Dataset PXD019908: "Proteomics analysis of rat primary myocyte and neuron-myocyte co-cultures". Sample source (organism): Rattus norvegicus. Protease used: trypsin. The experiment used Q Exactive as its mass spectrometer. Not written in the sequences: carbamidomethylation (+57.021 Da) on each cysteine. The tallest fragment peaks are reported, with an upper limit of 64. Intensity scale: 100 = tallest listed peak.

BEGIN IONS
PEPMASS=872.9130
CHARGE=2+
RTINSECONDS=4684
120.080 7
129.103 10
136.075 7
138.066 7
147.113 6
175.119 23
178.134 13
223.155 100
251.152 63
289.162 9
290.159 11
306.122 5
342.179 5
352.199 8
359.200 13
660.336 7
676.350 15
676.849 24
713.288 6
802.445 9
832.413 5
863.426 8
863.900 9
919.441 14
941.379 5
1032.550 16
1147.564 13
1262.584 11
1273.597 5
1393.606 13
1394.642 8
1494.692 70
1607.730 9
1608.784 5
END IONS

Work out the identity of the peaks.
  175.12 y1+
  223.16 a2+
  251.15 b2+
  289.16 y2+
  352.20 b3+
  660.34 y5+
  713.29 b6+
  832.41 y7+
  863.90 parent-H2O++
  919.44 y8+
  1032.55 y9+
  1147.56 y10+
  1262.58 y11+
  1393.61 y12+
  1494.69 y13+
  1607.73 y14+

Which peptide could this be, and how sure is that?
HITMDDLSTALEENR
Posterior probability: 99%
Runners-up: none in contention

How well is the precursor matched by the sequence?
The error is +1.0 ppm, given a calculated m/z of 872.9122.

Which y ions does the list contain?
y1, y2, y5, y7, y8, y9, y10, y11, y12, y13 and y14.

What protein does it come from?
Branched-chain-amino-acid aminotransferase, cytosolic (Bcat1, P54690), residues 335 to 349.

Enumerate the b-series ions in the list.
b2, b3 and b6.